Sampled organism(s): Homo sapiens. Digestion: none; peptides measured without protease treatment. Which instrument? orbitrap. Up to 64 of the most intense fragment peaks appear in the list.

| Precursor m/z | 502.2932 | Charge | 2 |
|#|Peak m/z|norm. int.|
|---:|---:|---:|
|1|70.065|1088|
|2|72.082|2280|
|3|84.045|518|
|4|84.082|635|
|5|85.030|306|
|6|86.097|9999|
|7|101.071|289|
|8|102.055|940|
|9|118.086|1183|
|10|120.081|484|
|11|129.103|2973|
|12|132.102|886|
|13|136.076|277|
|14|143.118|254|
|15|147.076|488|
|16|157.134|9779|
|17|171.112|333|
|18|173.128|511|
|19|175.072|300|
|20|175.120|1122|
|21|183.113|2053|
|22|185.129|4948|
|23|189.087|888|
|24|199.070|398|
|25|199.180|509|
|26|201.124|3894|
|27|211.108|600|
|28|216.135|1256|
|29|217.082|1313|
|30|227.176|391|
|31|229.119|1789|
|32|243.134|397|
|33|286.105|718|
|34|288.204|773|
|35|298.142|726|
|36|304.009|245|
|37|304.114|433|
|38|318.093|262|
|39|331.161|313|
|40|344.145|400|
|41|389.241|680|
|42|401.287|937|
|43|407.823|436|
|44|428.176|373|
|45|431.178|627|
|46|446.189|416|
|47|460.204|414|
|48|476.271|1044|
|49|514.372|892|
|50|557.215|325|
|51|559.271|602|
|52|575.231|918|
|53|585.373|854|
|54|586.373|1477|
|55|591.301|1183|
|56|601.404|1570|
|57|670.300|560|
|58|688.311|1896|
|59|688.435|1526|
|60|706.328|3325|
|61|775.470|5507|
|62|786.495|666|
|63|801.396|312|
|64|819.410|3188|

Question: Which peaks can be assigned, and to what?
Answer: 175.120 y1 | 288.204 y2 | 401.287 y3 | 514.372 y4 | 601.404 y5 | 688.435 y6 | 775.470 y7 | 229.119 b2 | 211.108 b2-H2O | 298.142 b3-H2O | 102.055 a1 | 201.124 a2 | 72.082 V immonium | 84.045 E-H2O immonium | 86.097 L/I immonium

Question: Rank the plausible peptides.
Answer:
1. EVSSSLILR: 99%

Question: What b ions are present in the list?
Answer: b2.